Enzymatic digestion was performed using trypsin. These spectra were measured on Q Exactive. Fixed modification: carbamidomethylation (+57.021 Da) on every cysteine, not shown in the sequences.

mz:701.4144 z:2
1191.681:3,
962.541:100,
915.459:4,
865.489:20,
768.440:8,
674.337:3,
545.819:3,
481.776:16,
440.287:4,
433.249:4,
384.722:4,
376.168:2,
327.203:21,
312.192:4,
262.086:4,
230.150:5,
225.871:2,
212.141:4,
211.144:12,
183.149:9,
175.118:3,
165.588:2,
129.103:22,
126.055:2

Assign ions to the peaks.
175.118 -> y1 +R, 768.440 -> y7, 384.722 -> y7^2+, 865.489 -> y8 +P, 433.249 -> y8^2+, 962.541 -> y9 +P, 481.776 -> y9^2+, 545.819 -> y10^2+ +K, 1191.681 -> y11 +T, 211.144 -> b2 +LP, 312.192 -> b3 +T, 440.287 -> b4 +K, 183.149 -> a2, 212.141 -> int(TK-H2O), 230.150 -> int(TK), 327.203 -> int(PTK)

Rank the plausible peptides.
{"LPTKPPPPTQAVR": 0.99}

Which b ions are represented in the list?
b2, b3 and b4.

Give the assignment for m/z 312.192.
The peak at m/z 312.192 comes from b3, that is, the first 3 residues (LPT), charge 1+.